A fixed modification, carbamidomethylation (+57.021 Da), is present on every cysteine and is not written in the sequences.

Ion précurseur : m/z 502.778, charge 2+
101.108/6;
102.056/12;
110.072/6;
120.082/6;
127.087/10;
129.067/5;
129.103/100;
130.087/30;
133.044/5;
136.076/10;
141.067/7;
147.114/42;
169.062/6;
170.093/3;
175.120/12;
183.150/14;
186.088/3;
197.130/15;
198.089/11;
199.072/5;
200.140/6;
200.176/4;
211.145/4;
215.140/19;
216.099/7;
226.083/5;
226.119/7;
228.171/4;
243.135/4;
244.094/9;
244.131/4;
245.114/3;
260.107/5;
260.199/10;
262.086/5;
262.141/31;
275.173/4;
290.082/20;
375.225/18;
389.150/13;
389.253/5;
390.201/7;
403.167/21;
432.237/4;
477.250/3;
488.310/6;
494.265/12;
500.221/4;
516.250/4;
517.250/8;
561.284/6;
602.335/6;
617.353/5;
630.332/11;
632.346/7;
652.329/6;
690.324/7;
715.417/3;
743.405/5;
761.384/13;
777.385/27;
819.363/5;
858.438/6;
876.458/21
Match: KVCEILDK
Estimated probability: 0.99
Close rivals: none in contention
Modifications: only the fixed ones
Formula: C43H77N11O14S
Theoretical neutral mass: 1003.5372 Da
Bonds covered: 7 of 7
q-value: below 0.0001
Source protein: Ferrochelatase (HEM15, Q59U72)
Residues: 104-111
Observed mass: 1003.541 Da
Labelled peaks: 147.114 -> y1, 262.141 -> y2, 375.225 -> y3, 488.310 -> y4, 617.353 -> y5, 777.385 -> y6, 876.458 -> y7, 228.171 -> b2, 517.250 -> b4, 630.332 -> b5, 858.438 -> b7, 129.103 -> y1-H2O, 130.087 -> y1-NH3, 244.131 -> y2-H2O, 245.114 -> y2-NH3, 211.145 -> b2-NH3, 500.221 -> b4-NH3, 101.108 -> a1, 200.176 -> a2, 602.335 -> a5, 494.265 -> prec-NH3^2, 389.150 -> int VCE, 403.167 -> int CEI, 516.250 -> int CEIL, 102.056 -> immonium E, 133.044 -> immonium C(cam)

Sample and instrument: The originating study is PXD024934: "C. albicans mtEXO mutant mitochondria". The sample was taken from Candida albicans. Experimental condition: material: isolated mitochondria; extract: FASP trypsin digest. Peptides were generated by digestion with trypsin. Peptides were fragmented with HCD and the spectra were recorded on LTQ Orbitrap Elite.